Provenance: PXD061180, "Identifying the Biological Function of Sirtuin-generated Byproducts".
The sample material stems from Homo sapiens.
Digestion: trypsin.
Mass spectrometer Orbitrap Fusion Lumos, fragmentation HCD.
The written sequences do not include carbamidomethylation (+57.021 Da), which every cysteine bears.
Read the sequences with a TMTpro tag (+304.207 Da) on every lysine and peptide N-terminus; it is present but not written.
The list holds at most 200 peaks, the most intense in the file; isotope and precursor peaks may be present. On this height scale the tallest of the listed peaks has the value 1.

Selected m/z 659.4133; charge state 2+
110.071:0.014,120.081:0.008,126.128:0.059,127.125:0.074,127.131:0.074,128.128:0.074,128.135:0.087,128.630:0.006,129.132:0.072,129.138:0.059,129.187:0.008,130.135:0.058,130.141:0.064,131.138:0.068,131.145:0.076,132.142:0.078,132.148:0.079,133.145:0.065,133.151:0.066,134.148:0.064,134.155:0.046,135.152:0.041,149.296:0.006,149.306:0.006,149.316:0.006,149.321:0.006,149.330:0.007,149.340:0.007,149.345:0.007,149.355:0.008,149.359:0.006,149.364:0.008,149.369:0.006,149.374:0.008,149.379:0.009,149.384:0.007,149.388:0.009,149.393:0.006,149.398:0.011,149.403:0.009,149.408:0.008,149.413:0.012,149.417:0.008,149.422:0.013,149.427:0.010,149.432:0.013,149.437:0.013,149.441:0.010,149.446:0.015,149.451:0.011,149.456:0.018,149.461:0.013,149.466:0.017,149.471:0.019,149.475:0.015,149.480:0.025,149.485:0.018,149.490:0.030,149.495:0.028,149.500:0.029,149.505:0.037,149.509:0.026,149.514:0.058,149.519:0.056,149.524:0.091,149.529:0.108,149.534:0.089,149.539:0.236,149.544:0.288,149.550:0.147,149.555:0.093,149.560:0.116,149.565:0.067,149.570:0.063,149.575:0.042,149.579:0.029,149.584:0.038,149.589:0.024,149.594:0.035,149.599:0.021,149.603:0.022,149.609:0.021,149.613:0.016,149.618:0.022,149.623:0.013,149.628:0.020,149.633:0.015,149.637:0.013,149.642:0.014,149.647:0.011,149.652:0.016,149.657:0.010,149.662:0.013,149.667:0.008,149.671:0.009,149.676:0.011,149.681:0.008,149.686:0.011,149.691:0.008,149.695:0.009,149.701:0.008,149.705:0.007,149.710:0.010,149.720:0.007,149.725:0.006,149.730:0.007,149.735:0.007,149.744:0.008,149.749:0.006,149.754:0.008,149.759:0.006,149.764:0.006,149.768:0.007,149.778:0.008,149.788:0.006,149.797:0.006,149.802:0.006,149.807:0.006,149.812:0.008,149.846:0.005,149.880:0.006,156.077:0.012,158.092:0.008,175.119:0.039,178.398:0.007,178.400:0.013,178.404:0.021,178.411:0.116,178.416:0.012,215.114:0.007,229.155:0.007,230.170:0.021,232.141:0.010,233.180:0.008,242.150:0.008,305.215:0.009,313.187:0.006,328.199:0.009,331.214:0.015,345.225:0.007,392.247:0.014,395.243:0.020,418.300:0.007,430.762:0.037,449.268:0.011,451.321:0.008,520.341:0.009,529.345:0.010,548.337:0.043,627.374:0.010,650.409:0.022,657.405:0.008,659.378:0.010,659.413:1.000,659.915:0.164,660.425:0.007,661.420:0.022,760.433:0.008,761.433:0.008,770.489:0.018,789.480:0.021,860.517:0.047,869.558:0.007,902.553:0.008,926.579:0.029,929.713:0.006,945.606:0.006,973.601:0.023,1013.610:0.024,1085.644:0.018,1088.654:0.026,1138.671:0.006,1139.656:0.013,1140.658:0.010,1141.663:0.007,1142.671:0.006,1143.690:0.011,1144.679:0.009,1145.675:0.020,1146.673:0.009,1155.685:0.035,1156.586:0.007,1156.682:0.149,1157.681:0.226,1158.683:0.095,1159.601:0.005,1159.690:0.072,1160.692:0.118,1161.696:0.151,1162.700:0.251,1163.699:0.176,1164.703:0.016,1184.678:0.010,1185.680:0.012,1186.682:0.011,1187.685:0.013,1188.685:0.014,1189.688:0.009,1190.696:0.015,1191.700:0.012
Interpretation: SGVLQALLGR 0.90
Molecular formula: C52[13C]7H105N15[15N]2O16; Calculated monoisotopic mass: 1316.8101 Da; Cleavages seen: 9 of 9; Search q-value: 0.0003; Protein: Mitochondrial Rho GTPase 1 (RHOT1, Q8IXI2); Measured neutral mass: 1316.812 Da
Fragment ions:
  126.128 reporter ion
  127.125 reporter ion
  127.131 reporter ion
  128.128 reporter ion
  128.135 reporter ion
  129.132 reporter ion
  129.138 reporter ion
  130.135 reporter ion
  130.141 reporter ion
  131.138 reporter ion
  131.145 reporter ion
  132.142 reporter ion
  132.148 reporter ion
  133.145 reporter ion
  133.151 reporter ion
  134.148 reporter ion
  134.155 reporter ion
  135.152 reporter ion
  158.092 y1-NH3
  175.119 y1
  215.114 y2-NH3
  232.141 y2
  305.215 cleaved tag
  328.199 y3-NH3
  345.225 y3
  392.247 b1
  449.268 b2
  520.341 a3
  529.345 y5
  548.337 b3
  650.409 p-H2O^2
  657.405 y6
  659.413 p^2
  659.915 p^2 iso1
  661.420 b4
  770.489 y7
  789.480 b5
  860.517 b6
  869.558 y8
  926.579 y9
  945.606 a7
  973.601 b7